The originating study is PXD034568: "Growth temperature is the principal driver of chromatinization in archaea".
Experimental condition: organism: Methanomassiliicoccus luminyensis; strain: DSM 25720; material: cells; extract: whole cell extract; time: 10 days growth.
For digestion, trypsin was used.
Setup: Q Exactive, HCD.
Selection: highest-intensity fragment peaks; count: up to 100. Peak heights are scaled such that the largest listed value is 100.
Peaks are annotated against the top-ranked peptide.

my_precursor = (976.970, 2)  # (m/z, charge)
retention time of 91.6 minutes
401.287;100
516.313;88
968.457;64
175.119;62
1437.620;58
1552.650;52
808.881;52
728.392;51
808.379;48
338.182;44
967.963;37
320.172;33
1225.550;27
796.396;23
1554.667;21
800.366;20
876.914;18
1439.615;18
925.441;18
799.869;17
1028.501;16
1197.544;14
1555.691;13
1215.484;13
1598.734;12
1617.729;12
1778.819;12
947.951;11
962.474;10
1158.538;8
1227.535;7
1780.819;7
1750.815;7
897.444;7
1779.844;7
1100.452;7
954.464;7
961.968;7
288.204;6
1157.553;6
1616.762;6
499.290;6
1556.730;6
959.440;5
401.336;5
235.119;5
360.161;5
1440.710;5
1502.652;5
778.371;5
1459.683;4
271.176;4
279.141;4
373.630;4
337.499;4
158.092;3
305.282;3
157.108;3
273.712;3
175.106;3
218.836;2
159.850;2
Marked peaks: 157.108 = y1-H2O | 158.092 = y1-NH3 | 175.119 = y1 | 235.119 = int HP | 271.176 = y2-NH3 | 288.204 = y2 | 320.172 = b3-H2O | 338.182 = b3 | 401.287 = y3 | 499.290 = y4-NH3 | 516.313 = y4 | 728.392 = y6 | 796.396 = b7 | 799.869 = y14-NH3++ | 800.366 = y14-NH3++ iso1 | 808.379 = y14++ | 808.881 = y14++ iso1 | 876.914 = y15++ | 897.444 = a8 | 925.441 = b8 | 954.464 = y8-NH3 | 967.963 = prec-H2O++ | 968.457 = prec-NH3++ | 1028.501 = y9 | 1157.553 = y10 | 1197.544 = a11 | 1225.550 = b11 | 1437.620 = b13 | 1552.650 = b14 | 1598.734 = y14-NH3 | 1750.815 = a16 | 1778.819 = b16
Proposed sequence: SIHPPLEEGNEPDDLIR with a sodium ion in place of a proton (+21.982 Da); the site is not settled 90%